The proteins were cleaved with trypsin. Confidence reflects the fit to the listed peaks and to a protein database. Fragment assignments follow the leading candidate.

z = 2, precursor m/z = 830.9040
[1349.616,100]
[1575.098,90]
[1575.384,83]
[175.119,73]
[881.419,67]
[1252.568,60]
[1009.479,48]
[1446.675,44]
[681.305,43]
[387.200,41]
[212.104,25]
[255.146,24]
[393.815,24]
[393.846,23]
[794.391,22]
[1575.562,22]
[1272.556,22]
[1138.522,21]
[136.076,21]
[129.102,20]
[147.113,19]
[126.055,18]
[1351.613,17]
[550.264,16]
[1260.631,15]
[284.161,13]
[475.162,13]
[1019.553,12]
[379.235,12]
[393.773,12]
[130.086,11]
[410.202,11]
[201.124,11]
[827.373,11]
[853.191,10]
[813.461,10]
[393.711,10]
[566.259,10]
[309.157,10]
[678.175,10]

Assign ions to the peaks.
175.119: y_1 +R, 387.200: y_3 +PD, 550.264: y_4 +Y, 681.305: y_5 +M, 794.391: y_6 +I, 881.419: y_7 +S, 1009.479: y_8 +Q, 1138.522: y_9 +E, 1252.568: y_10 +N, 1349.616: y_11 +P, 1446.675: y_12 +P, 201.124: internal-SI, 212.104: internal-PN, 309.157: internal-PPN, 410.202: internal-TPPN, 566.259: internal-PPNEQ, 136.076: imm. Y

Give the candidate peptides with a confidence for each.
#1 LTPPNEQSIMYPDR: 0.99

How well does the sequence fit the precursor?
Error in ppm: +0.5 (calculated m/z 830.9036).